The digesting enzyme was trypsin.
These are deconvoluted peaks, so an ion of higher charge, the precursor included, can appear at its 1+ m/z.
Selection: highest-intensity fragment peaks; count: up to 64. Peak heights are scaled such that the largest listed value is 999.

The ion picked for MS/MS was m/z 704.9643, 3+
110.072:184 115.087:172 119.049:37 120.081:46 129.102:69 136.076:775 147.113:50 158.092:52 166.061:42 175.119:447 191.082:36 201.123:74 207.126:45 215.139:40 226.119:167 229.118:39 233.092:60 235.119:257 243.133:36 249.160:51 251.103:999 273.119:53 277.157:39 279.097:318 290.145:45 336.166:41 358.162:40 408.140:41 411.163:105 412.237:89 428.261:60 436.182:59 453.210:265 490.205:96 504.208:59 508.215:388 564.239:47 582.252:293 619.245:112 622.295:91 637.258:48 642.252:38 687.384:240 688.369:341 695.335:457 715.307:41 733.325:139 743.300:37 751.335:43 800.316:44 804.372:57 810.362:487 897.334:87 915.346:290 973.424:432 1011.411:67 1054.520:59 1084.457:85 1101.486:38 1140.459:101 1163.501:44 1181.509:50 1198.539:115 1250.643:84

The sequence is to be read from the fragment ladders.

Neutral mass 2111.871 Da (precursor m/z 704.9643, 3+).

Beginning at water plus a proton (19.018), read the y ions from the C-terminus:
y1 175.119: +156.101 = R
y2 290.145: +115.026 = D
y3 453.210: +163.065 = Y
y4 582.252: +129.042 = E
y5 695.335: +113.083 = L/I
y6 810.362: +115.027 = D
y7 973.424: +163.062 = Y
y8 1101.486: +128.062 = Q
y9 1198.539: +97.053 = P
Gap from the last y ion to MH+: 914.34 = a gap that this step does not resolve

Beginning at a proton (1.007), read the b ions from the N-terminus:
b2 279.097: +278.090 = a mass that would fit D + Y, or F + M, or M + M(+15.99)
b3 408.140: +129.043 = E
b5 642.252: +234.112 = a mass that would fit A + Y, or F + S, or H + P
b6 743.300: +101.048 = T
b7 800.316: +57.016 = G
b8 915.346: +115.030 = D
b10 1140.459: +225.113 = a mass that would fit P + Q

From these steps alone: (278.090 Da)E(234.112 Da)TGDPQYDLEYDR. Any L could be I.

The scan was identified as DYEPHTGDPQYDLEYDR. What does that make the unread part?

- DY: calculated 278.090, observed 278.090
- PH: calculated 234.112, observed 234.112
The whole peptide comes to 2111.871 Da, against 2111.871 measured.

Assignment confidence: secure, 99%
Identified fragments: immonium H (110.072) | immonium Y (136.076) | y1-NH3 (158.092) | y1 (175.119) | internal DL-CO (201.123) | internal PH-CO (207.126) | internal LE-CO (215.139) | internal PQ (226.119) | internal DL (229.118) | internal PH (235.119) | internal LE (243.133) | a2 (251.103) | y2-NH3 (273.119) | b2 (279.097) | y2 (290.145) | internal PHT (336.166) | internal DLE (358.162) | b3 (408.140) | internal HTGD (411.163) | y3-NH3 (436.182) | y3 (453.210) | internal DPQY (504.208) | internal PHTGD (508.215) | y4-H2O (564.239) | y4 (582.252) | b5 (642.252) | y5 (695.335) | a6 (715.307) | b6 (743.300) | b7 (800.316) | y6 (810.362) | b8-H2O (897.334) | b8 (915.346) | y7 (973.424) | y8-NH3 (1084.457) | y8 (1101.486) | b10 (1140.459) | y9-NH3 (1181.509) | y9 (1198.539)